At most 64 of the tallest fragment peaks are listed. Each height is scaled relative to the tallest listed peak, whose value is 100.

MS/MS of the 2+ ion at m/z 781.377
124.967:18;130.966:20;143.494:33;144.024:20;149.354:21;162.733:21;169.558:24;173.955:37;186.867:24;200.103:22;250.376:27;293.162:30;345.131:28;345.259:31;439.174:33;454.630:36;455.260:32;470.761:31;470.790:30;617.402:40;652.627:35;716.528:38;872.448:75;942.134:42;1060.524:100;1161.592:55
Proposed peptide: DPTSTSTINAQSPSR - 60%; else another sequence or form - 40%
Neutral mass: 1560.739 Da
Marked peaks: y8 = 872.448; y10 = 1060.524; y11 = 1161.592

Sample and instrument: Sample organism: Arabidopsis thaliana. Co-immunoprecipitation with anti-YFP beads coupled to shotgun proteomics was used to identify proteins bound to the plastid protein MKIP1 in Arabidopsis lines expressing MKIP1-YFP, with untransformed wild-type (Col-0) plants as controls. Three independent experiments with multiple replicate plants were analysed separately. Sample conditions: strain: Col-0; extract: anti-YFP co-immunoprecipitate. The peptides result from digestion with trypsin. The measurements were made on Q Exactive. Processing: isotope clusters collapsed and converted to charge 1; other peaks left as measured.